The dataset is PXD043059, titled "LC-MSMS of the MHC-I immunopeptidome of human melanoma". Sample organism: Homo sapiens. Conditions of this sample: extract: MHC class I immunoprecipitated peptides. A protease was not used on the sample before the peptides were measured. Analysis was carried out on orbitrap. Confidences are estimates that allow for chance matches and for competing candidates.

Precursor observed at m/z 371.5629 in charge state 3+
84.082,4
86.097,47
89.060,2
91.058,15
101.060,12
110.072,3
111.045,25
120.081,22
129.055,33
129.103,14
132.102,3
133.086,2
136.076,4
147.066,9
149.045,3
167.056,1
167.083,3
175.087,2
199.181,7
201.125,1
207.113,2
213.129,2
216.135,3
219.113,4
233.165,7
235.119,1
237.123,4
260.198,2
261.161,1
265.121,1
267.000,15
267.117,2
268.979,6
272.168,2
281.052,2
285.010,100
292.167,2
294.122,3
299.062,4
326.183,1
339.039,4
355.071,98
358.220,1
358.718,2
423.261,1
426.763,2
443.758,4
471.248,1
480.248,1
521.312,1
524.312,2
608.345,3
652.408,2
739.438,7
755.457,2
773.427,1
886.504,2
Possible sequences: {"LLFSKTYKL": 0.99}
PTMs: none
Elemental formula: C55H89N11O13
Precursor mass error: +2.5 ppm
Cleavages seen: 7 of 8
From protein: Serine palmitoyltransferase 1 (SPTLC1, O15269)
Position in protein: 38-46
Protein's organism: Homo sapiens
Precursor neutral mass: 1111.667 Da
Stretches of unproven order: none
Peak annotations: 86.097 is imm L/I; 120.081 is imm F; 199.181 is a2; 739.438 is y6; 84.082 is imm K-NH3; 136.076 is imm Y; 443.758 is y7(2+); 132.102 is y1; 260.198 is y2; 524.312 is y4; 652.408 is y5; 886.504 is y7; 423.261 is y3; 521.312 is KTYK internal; 480.248 is SKTY internal